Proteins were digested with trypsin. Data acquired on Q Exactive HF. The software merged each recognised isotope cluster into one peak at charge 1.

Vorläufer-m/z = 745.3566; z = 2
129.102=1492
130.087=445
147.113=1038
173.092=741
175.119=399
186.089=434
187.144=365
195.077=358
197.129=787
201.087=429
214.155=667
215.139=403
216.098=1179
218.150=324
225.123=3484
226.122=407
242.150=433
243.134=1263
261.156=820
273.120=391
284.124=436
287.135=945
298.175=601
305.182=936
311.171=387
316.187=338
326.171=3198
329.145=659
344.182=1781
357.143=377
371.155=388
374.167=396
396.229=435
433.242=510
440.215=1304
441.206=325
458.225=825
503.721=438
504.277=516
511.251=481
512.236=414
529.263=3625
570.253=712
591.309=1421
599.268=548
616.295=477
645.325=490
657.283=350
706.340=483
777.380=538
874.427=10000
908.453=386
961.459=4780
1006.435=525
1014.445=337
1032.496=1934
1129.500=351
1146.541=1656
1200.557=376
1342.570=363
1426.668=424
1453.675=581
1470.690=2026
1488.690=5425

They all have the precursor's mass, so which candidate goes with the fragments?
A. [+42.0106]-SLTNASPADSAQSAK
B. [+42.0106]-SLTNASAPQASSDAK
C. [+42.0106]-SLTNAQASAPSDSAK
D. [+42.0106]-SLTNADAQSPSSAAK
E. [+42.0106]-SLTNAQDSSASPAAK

Final answer: A, [+42.0106]-SLTNASPADSAQSAK. b and y ions with a match: 17 for A, 12 for B, 10 for C, 9 for D and 9 for E.

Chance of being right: 0.99
Explained peaks: 147.113 is y1 +K, 218.150 is y2 +A, 305.182 is y3 +S, 433.242 is y4 +Q, 504.277 is y5 +A, 591.309 is y6 +S, 706.340 is y7 +D, 777.380 is y8 +A, 874.427 is y9 +P, 961.459 is y10 +S, 1032.496 is y11 +A, 1146.541 is y12 +N, 243.134 is b2 +[+42.0106]-SL, 344.182 is b3 +T, 458.225 is b4 +N, 529.263 is b5 +A, 616.295 is b6 +S, 129.102 is y1-H2O, 130.087 is y1-NH3, 225.123 is b2-H2O, 326.171 is b3-H2O, 440.215 is b4-H2O, 511.251 is b5-H2O, 512.236 is b5-NH3, 599.268 is b6-NH3, 215.139 is a2, 316.187 is a3, 186.089 is int NA, 216.098 is int TN, 273.120 is int NAS, 284.124 is int PAD, 287.135 is int TNA, 371.155 is int SPAD, 374.167 is int TNAS, 570.253 is int PADSAQ